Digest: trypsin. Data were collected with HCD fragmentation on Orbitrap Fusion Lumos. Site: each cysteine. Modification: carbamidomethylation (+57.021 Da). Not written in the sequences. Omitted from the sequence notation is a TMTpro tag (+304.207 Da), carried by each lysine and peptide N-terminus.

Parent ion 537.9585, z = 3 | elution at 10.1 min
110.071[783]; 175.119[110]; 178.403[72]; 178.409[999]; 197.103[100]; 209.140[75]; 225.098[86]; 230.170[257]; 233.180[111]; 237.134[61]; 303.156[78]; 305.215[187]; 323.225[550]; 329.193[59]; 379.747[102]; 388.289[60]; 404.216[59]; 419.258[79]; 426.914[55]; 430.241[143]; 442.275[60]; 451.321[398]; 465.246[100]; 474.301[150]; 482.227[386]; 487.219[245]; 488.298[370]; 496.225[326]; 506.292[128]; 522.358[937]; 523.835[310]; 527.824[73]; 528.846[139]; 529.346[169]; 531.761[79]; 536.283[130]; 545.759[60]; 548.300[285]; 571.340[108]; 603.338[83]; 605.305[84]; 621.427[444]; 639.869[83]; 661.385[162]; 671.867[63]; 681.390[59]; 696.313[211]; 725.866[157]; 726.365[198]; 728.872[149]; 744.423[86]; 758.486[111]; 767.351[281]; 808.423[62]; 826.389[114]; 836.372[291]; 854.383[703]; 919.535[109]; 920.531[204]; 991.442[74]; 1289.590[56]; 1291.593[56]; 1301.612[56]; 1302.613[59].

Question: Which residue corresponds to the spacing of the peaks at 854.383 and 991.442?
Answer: The gap comes to 137.059. The residue that fits is histidine (H), residue mass 137.059.

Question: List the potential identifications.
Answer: CACASHVAK
Match confidence: 0.99

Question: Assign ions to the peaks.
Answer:
m/z 522.358: y2
m/z 110.071: Imm-H
m/z 854.383: b5
m/z 621.427: y3
m/z 451.321: y1
m/z 496.225: b6 2+
m/z 836.372: b5-H2O
m/z 767.351: b4
m/z 487.219: b6-H2O 2+
m/z 696.313: b3
m/z 305.215: intact tag
m/z 536.283: b2
m/z 826.389: a5
m/z 758.486: y4
m/z 379.747: y4 2+
m/z 197.103: int SH-CO
m/z 465.246: b1
m/z 225.098: int SH
m/z 209.140: int HV-CO
m/z 991.442: b6
m/z 237.134: int HV
m/z 545.759: b7 2+

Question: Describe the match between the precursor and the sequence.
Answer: The m/z calculates to 537.9579, so the error is +1.2 ppm.

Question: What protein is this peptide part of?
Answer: Drebrin (DBN1, Q16643), residues 96 to 104.